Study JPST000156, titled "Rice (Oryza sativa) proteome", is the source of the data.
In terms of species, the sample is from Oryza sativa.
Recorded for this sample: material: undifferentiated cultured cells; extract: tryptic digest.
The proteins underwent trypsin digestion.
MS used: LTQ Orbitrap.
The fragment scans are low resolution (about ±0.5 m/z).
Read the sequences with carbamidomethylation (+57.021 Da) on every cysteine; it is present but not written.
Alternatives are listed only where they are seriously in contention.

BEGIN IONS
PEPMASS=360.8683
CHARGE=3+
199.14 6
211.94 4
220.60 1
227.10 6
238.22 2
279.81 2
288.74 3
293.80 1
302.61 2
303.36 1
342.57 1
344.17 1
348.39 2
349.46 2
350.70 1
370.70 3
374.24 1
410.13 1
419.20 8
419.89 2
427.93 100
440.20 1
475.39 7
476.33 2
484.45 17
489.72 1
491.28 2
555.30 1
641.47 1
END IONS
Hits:
#1 LLNGKDQHR (prob. 0.99)
Calculated monoisotopic mass: 1079.5836 Da
Error: -0.5 ppm
Explained intensity: 81%
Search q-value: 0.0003
Ion assignments:
m/z 427.93: y(7)++
m/z 484.45: y(8)++
m/z 419.20: y(7)-NH3++ or y(7)-H2O++
m/z 475.39: y(8)-H2O++
m/z 227.10: b(2)
m/z 199.14: a(2)
m/z 370.70: y(6)++